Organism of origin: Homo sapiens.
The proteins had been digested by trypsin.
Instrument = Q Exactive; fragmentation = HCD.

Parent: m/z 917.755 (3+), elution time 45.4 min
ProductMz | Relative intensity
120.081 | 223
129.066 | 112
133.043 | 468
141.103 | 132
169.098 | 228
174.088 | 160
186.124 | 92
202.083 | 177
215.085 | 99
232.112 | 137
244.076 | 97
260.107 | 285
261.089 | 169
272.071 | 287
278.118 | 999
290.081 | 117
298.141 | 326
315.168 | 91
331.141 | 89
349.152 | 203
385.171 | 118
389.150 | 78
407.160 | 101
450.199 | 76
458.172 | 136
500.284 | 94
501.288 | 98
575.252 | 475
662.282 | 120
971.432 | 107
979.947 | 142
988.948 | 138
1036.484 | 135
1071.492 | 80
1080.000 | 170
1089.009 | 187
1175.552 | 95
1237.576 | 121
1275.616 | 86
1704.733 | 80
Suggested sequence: NSFTC[Carbamidomethyl]QVTHEGNTVEK[Carbamidomethyl]SLSPAEC[Carbamidomethyl]V (prob. 0.35)
Precursor neutral mass: 2750.243 Da
Fragment annotation: 120.081: immonium F, 133.043: immonium C(cam), 141.103: int PA-CO, 169.098: int PA, 174.088: a2, 202.083: b2, 260.107: y2-H2O, 272.071: int EC[Carbamidomethyl]-H2O, 278.118: y2, 290.081: int EC[Carbamidomethyl], 298.141: int PAE, 315.168: int EK[Carbamidomethyl], 331.141: b3-H2O, 349.152: b3, 385.171: int SPAE, 389.150: y3-H2O, 407.160: y3, 450.199: b4, 458.172: int PAEC[Carbamidomethyl], 575.252: y5, 662.282: y6, 979.947: b17-H2O++, 988.948: b17++, 1036.484: b18-H2O++, 1080.000: b19-H2O++, 1089.009: b19++, 1237.576: b22++, 1275.616: y11, 1704.733: b15